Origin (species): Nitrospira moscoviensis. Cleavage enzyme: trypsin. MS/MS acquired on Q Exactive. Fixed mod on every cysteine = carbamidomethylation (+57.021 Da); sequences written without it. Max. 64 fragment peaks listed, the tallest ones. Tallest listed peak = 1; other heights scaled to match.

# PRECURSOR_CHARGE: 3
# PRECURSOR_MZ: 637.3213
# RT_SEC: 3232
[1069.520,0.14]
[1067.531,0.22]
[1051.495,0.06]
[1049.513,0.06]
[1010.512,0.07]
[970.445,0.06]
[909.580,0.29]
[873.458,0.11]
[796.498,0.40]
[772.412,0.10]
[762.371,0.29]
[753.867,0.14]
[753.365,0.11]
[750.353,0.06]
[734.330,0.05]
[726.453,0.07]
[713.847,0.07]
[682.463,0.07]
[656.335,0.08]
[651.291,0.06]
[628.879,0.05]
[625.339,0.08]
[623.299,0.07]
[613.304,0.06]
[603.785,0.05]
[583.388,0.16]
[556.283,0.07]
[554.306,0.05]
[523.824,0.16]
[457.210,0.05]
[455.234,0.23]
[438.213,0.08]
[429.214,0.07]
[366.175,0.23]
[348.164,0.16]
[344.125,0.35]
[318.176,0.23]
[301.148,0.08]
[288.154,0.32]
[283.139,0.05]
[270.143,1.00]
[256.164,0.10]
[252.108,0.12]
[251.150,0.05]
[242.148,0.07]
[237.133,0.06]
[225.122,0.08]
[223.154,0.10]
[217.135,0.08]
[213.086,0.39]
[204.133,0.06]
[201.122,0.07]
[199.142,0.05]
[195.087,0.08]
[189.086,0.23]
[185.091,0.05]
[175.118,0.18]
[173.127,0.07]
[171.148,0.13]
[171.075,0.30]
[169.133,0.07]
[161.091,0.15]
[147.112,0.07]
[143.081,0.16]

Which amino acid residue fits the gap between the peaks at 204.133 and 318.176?
They sit 114.043 apart, and that matches asparagine (N) (residue mass 114.043).

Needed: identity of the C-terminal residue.
The residue is lysine (K).

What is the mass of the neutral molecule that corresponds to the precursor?
1908.942 Da, found by subtracting 1.00728 from the m/z and multiplying the difference by 3.

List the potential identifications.
STVVPDMIGHTFAVHNGK (0.99)

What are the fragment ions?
{"147.112": "y1", "161.091": "a2", "171.075": "b2-H2O", "171.148": "int VV-CO", "173.127": "int TV-CO", "185.091": "int PD-CO", "189.086": "b2", "195.087": "int GH", "199.142": "int VV", "201.122": "int TV", "204.133": "y2", "213.086": "int PD", "237.133": "int VH", "252.108": "int HN", "270.143": "b3-H2O", "288.154": "b3", "301.148": "y3-NH3", "318.176": "y3", "344.125": "int PDM", "438.213": "y4-NH3", "455.234": "y4", "457.210": "int PDMI", "554.306": "y5", "625.339": "y6", "651.291": "int PDMIGH", "656.335": "y12 2+", "713.847": "y13 2+", "753.365": "y14-H2O 2+", "753.867": "y14-H2O 2+ isotope", "762.371": "y14 2+", "772.412": "y7", "873.458": "y8", "1010.512": "y9", "1049.513": "y10-H2O", "1067.531": "y10"}
Looks chimeric with: EVHINVPLVVR, charge 2, m/z 637.88; its peaks: y1 175.118, b3 366.175, y5 583.388, y7 796.498, y8 909.580